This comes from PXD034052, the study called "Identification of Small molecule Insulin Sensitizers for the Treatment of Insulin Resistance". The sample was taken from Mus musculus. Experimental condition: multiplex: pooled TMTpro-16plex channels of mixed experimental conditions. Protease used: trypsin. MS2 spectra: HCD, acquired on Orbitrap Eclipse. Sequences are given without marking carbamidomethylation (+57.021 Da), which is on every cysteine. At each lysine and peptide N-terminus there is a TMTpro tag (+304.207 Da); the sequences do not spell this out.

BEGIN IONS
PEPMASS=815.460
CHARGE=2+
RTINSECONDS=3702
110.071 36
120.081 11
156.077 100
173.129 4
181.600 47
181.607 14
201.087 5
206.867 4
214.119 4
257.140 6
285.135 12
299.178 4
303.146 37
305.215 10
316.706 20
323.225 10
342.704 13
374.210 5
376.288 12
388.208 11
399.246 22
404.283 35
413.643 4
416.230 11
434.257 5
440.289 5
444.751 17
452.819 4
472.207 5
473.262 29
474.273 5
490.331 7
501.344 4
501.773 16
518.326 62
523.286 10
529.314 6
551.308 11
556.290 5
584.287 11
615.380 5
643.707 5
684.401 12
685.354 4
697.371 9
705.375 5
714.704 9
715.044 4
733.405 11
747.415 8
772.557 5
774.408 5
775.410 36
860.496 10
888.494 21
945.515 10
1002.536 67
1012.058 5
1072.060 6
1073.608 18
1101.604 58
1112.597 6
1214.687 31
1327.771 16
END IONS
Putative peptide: VNPCIGGVILFH - 99%
Modified residues: only the fixed ones
Formula: C69[13C]7H121N17[15N]2O18S
Calculated mass: 1628.9033 Da
Matched intensity: 64%
Backbone bonds with an ion: 11 of 11
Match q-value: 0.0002
Precursor neutral mass: 1628.905 Da
Order not shown by the fragments: none
Peak annotations:
110.07: Imm-H
120.08: Imm-F
156.08: y_1
214.12: int GGV
285.14: y_2-H2O
303.15: y_2
305.22: intact tag
376.29: a_1
404.28: b_1
416.23: y_3
490.33: a_2
518.33: b_2
529.31: y_4
584.29: int PCIGGV
615.38: b_3
747.42: a_4
775.41: b_4
860.50: a_5
888.49: b_5
945.52: b_6
1002.54: b_7
1073.61: a_8
1101.60: b_8
1112.60: y_10
1214.69: b_9
1327.77: b_10